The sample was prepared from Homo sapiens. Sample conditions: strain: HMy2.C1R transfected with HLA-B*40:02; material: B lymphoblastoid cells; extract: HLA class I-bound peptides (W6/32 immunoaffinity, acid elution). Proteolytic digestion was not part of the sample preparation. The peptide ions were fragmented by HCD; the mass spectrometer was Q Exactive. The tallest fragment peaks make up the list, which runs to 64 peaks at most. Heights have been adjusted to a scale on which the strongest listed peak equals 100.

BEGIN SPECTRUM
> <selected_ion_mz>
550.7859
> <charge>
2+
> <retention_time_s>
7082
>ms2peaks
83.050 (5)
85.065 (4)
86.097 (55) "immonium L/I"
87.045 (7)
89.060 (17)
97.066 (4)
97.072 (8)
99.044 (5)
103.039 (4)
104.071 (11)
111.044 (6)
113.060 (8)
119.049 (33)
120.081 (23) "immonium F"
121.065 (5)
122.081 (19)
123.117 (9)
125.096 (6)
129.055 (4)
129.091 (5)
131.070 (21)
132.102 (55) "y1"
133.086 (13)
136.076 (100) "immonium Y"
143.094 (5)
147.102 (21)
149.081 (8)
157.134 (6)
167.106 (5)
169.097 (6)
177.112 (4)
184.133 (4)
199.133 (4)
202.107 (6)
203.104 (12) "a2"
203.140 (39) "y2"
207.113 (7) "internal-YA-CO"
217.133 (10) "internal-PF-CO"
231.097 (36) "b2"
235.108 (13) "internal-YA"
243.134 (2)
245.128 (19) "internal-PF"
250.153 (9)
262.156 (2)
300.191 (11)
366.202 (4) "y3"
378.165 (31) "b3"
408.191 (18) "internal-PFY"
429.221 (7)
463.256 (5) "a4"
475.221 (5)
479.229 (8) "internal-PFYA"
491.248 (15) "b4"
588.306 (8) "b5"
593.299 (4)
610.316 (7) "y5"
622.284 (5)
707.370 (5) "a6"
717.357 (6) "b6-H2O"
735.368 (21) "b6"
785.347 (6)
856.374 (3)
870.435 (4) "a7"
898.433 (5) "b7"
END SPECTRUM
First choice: TEFLPFYAL
Probability: 0.99
Not ruled out: none
Chemical formula: C56H77N9O14
Mass error: -1.6 ppm
Intensity explained: 62%
Backbone bonds with an ion: 7 of 8
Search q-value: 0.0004
Organism: Homo sapiens